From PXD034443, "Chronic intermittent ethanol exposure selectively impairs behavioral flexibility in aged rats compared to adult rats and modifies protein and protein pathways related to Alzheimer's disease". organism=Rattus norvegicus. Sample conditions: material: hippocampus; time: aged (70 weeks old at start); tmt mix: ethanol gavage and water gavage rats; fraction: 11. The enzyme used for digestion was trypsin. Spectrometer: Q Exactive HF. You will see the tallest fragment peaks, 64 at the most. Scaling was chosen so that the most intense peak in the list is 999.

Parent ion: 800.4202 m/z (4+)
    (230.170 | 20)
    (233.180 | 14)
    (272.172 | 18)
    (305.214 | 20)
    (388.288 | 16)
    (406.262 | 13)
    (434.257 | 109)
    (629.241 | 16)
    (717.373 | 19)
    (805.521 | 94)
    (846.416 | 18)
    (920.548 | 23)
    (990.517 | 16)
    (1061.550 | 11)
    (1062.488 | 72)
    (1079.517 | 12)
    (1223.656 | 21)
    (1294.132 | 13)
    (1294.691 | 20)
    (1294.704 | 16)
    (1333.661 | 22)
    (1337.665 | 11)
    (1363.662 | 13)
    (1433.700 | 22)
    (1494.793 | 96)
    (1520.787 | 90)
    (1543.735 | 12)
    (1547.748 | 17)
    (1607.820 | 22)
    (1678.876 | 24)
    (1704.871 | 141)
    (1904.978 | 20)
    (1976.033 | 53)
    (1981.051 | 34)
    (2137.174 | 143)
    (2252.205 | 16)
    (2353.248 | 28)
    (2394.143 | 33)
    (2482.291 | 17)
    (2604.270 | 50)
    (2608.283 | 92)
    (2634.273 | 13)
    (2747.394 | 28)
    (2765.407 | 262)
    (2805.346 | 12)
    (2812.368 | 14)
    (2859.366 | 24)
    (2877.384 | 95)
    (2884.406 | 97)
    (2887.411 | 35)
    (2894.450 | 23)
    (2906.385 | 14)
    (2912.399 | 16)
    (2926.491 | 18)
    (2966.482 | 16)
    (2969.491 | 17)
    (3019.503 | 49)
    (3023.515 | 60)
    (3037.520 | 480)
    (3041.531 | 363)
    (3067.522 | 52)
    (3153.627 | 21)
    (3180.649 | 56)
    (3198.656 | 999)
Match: (+304.21)-EPGEETDK(+304.21)PSPEASSEDTK(+304.21)PR
Estimated confidence: 99%
Mods: a TMTpro tag on the N-terminus, a TMTpro tag on K8 and a TMTpro tag on K19
Formula: C117[13C]21H223N29[15N]6O50
Mass error: +0.2 ppm
Matched intensity: 55%
Bond coverage: 13 of 20
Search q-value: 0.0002
Protein match: Opioid growth factor receptor-like protein 1 (Ogfrl1, Q4KLH3)
Measured neutral mass: 3197.652 Da
Order not fixed by the main ion series: P2-E4, P11-E12, S14-E16, T18-K19, P20-R21
What each peak is: 272.172 y(2), 305.214 intact tag, 406.262 a(1), 434.257 b(1), 629.241 internal PGEETD, 717.373 b(4), 805.521 y(4), 846.416 b(5), 920.548 y(5), 1062.488 b(7), 1223.656 y(8), 1294.691 y(9), 1494.793 b(8), 1520.787 y(11), 1607.820 y(12), 1678.876 b(10), 1704.871 y(13), 1904.978 b(12), 2137.174 y(14), 2252.205 y(15), 2353.248 y(16), 2394.143 b(17), 2482.291 y(17), 2747.394 y(20)-H2O, 2765.407 y(20), 3198.656 p